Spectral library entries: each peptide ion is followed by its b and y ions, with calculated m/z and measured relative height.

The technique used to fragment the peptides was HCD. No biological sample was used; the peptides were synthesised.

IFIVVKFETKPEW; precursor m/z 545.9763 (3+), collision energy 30
261.160, 71 "b2"; 374.244, 8 "b3";
473.312, 2 "b4"; 532.774, 23 "y8(2+)";
582.308, 22 "y9(2+)"; 603.368, 2 "b10(2+)";
631.843, 28 "y10(2+)"; 660.335, 10 "y5";
688.385, 100 "y11(2+)"; 761.919, 61 "y12(2+)";
789.378, 15 "y6"; 936.446, 37 "y7";
1064.541, 24 "y8"; 1163.609, 14 "y9";
1262.678, 4 "y10"

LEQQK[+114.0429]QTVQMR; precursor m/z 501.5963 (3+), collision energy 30
175.119, 17 "y1"; 217.613, 1 "y3(2+)";
243.134, 45 "b2"; 267.147, 3 "y4(2+)";
306.159, 22 "y2"; 371.193, 27 "b3";
381.700, 2 "y6(2+)"; 434.218, 87 "y3";
435.227, 17 "b6(2+)"; 485.751, 7 "b7(2+)";
499.251, 20 "b4"; 502.769, 16 "y7(2+)";
533.286, 61 "y4"; 535.285, 2 "b8(2+)";
566.798, 5 "y8(2+)"; 630.828, 6 "y9(2+)";
634.334, 100 "y5"; 695.349, 9 "y10(2+)";
741.389, 5 "b5"; 762.393, 48 "y6";
869.448, 2 "b6"; 970.495, 2 "b7";
1004.531, 8 "y7"; 1132.589, 3 "y8"

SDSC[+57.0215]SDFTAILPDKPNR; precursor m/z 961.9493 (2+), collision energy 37
175.119, 12 "y1"; 203.066, 15 "b2";
289.162, 1 "y2"; 290.098, 6 "b3";
386.215, 25 "y3"; 450.129, 10 "b4";
514.310, 100 "y4"; 629.337, 5 "y5";
652.188, 4 "b6"; 726.389, 58 "y6";
799.256, 1 "b7"; 839.473, 32 "y7";
900.304, 2 "b8"; 952.557, 19 "y8";
971.341, 2 "b9"; 1023.595, 23 "y9";
1124.642, 23 "y10"; 1271.711, 11 "y11";
1386.738, 6 "y12"; 1473.770, 5 "y13"

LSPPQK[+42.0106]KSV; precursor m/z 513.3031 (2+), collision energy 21
201.123, 5 "b2"; 413.245, 100 "y7(2+)";
454.764, 1 "b8(2+)"; 456.761, 2 "y8(2+)";
728.430, 2 "y6"; 825.483, 8 "y7"